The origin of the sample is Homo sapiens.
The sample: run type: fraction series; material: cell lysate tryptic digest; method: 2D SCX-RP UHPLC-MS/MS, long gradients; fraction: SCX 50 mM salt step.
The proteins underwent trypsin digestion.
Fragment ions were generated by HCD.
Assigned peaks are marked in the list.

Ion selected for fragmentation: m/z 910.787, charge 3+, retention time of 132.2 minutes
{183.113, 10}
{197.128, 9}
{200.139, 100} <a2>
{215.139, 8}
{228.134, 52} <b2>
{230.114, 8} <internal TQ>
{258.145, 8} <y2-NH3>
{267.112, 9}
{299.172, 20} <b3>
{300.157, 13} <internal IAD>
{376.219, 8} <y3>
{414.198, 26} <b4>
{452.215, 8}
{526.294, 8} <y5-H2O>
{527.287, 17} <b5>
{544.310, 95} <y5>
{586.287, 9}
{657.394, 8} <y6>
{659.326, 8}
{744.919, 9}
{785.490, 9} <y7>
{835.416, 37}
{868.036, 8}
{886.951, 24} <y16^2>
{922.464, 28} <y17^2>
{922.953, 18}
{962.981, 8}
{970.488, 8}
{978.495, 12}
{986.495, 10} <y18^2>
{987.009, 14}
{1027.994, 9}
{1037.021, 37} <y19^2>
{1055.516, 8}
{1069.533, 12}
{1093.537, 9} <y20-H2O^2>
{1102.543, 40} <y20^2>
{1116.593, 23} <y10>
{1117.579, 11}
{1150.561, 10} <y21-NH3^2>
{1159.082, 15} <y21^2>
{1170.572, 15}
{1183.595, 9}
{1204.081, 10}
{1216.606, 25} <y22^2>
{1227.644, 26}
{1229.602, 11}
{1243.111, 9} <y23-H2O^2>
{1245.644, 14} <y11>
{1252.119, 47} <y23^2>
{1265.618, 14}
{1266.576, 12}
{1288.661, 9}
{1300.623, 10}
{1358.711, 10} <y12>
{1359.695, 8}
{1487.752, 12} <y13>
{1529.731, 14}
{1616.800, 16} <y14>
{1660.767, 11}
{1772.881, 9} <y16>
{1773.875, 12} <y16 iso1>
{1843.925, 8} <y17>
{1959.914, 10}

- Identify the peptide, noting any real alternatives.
  NIADLMTQAGVEELESEN(deam)KIPATQK (0.99)

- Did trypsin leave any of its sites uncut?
  Missed cleavage count: 1; located after K19.